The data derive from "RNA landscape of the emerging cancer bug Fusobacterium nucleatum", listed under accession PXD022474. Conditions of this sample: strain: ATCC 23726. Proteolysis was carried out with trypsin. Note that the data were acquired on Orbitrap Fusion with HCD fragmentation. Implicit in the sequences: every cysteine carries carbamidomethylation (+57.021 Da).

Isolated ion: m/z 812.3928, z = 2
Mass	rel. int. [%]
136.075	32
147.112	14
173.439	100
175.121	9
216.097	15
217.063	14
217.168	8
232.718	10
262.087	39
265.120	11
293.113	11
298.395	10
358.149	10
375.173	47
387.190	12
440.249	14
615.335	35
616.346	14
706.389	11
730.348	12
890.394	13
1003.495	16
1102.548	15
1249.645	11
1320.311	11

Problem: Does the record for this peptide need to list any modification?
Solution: Yep: oxidation on M1.

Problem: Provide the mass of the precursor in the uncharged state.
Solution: 1622.771 Da, found by subtracting 1.00728 from the m/z and multiplying the difference by 2.

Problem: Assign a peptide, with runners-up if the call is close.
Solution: M[Oxidation]NLFVLCDPIEEK
Match confidence: very strong, 99%

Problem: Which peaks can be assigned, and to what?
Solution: {"147.112": "y1", "262.087": "b2", "358.149": "b3-NH3", "375.173": "b3", "387.190": "y3-H2O", "615.335": "y5", "730.348": "y6", "890.394": "y7", "1003.495": "y8", "1102.548": "y9"}

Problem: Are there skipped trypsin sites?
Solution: It has none.

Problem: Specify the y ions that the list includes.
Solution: y1, y5, y6, y7, y8 and y9.